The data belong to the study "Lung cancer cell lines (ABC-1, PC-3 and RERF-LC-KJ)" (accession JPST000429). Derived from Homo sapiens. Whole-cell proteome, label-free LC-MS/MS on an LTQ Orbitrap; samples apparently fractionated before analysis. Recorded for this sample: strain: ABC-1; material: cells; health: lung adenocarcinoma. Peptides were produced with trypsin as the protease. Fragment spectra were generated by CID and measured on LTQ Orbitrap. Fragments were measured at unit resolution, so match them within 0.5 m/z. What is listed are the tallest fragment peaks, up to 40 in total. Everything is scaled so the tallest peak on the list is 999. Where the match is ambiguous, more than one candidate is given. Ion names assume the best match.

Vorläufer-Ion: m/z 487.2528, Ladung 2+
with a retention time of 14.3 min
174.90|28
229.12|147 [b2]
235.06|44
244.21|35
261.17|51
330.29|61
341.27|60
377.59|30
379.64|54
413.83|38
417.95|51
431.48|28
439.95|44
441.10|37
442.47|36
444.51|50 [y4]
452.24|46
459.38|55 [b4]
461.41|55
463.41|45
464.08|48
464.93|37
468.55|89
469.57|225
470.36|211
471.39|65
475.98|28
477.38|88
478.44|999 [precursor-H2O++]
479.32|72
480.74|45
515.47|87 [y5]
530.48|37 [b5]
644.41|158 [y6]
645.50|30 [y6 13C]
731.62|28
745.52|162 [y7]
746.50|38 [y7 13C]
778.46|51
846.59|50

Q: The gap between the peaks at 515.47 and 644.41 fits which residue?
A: For a gap of 128.94, the match is glutamate (E), with residue mass 129.04.

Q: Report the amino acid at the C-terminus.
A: Residue: lysine (K).

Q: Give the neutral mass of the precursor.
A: 972.491 Da = 2 × (m/z − 1.00728).

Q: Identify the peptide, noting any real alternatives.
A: NNTEAPVTK
Confidence: secure, 98%
Alternatives: none in contention

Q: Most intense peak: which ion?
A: Ion: precursor-H2O++. m/z: 478.44. Corresponds to the whole peptide after loss of water.